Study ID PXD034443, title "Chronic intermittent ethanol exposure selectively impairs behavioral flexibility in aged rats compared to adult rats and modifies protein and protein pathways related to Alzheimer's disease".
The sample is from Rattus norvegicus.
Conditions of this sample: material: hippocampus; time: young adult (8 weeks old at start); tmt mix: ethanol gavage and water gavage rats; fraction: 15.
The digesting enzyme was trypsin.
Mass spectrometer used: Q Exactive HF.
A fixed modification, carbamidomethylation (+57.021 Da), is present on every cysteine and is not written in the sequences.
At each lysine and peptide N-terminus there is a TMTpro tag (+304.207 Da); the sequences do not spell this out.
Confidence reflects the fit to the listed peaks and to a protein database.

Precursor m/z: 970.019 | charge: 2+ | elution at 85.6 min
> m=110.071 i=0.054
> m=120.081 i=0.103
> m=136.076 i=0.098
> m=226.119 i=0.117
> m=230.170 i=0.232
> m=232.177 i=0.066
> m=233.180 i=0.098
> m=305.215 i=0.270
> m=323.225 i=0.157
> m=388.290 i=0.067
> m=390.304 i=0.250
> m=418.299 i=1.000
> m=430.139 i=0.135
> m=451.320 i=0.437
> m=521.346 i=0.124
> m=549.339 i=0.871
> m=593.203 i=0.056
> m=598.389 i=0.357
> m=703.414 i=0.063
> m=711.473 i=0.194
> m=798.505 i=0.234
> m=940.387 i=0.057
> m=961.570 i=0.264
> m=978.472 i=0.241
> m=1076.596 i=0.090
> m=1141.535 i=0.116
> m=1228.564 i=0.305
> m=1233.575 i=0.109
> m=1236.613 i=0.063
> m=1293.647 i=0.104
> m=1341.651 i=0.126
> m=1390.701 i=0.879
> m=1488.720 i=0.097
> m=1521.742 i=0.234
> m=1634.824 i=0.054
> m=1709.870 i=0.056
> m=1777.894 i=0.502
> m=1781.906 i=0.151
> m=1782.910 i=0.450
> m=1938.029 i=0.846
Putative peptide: LMPGCDYSLFK, 99%
Intensity explained: 68% | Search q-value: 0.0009 | Measured neutral mass: 1938.023 Da
Peak identities:
451.320 y1+
598.389 y2+
711.473 y3+
798.505 y4+
961.570 y5+
1076.596 y6+
1293.647 y8+
1390.701 y9+
1521.742 y10+
418.299 b1+
549.339 b2+
703.414 b4+
978.472 b6+
1141.535 b7+
1228.564 b8+
1341.651 b9+
1488.720 b10+
390.304 a1+
521.346 a2+
430.139 internal-PGCD
593.203 internal-PGCDY
120.081 immonium F
136.076 immonium Y
305.215 cleaved tag